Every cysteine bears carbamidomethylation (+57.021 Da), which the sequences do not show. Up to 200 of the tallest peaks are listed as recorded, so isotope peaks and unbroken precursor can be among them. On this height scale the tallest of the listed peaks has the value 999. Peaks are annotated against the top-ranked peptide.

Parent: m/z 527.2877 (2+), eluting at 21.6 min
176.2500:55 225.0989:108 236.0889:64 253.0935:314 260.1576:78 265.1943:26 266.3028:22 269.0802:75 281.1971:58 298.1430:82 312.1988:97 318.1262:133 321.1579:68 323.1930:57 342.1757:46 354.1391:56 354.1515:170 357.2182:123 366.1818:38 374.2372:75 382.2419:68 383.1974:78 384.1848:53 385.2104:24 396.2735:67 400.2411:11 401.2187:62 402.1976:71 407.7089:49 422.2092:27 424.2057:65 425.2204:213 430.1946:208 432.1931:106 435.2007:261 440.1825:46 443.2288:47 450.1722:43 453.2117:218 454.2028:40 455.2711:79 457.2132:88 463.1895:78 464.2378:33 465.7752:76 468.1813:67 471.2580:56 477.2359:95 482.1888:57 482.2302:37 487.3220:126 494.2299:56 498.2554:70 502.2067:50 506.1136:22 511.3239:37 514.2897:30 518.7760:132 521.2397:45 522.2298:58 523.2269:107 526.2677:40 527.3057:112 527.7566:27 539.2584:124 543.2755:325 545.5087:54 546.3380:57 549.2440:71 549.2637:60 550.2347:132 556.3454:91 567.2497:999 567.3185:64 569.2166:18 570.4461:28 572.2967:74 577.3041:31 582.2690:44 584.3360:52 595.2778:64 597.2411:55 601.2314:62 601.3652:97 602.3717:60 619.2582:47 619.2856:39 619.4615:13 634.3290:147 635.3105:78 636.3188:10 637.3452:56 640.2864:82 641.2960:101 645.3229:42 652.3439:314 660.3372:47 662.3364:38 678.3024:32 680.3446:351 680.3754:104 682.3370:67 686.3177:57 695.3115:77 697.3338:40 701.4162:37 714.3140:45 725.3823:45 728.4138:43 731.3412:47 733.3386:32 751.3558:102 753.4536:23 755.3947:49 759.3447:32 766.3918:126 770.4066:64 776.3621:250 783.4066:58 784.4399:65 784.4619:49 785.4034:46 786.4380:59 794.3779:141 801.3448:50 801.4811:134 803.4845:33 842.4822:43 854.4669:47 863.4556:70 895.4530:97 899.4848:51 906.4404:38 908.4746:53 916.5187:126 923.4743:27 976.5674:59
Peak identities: {"374.2372": "y3", "487.3220": "y4", "601.3652": "y5", "801.4811": "y7", "916.5187": "y8", "253.0935": "b2", "354.1391": "b3", "453.2117": "b4", "567.2497": "b5", "680.3446": "b6", "794.3779": "b7", "357.2182": "y3-NH3", "584.3360": "y5-NH3", "784.4619": "y7-NH3", "899.4848": "y8-NH3", "435.2007": "b4-H2O", "549.2440": "b5-H2O", "550.2347": "b5-NH3", "662.3364": "b6-H2O", "776.3621": "b7-H2O", "225.0989": "a2", "539.2584": "a5", "652.3439": "a6", "518.7760": "p-NH3++", "342.1757": "internal-NIN", "430.1946": "internal-DTVN", "602.3717": "y5 iso1"}
Peptide call: HDTVNINLK
Confidence: near certain, 99%
PTMs: none; Precursor mass error: -0.6 ppm; Bond coverage: 7 of 8; Residues whose order the peaks leave open: L8-K9

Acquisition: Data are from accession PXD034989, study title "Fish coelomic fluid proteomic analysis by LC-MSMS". The proteins were cleaved with trypsin. Which instrument? timsTOF Pro.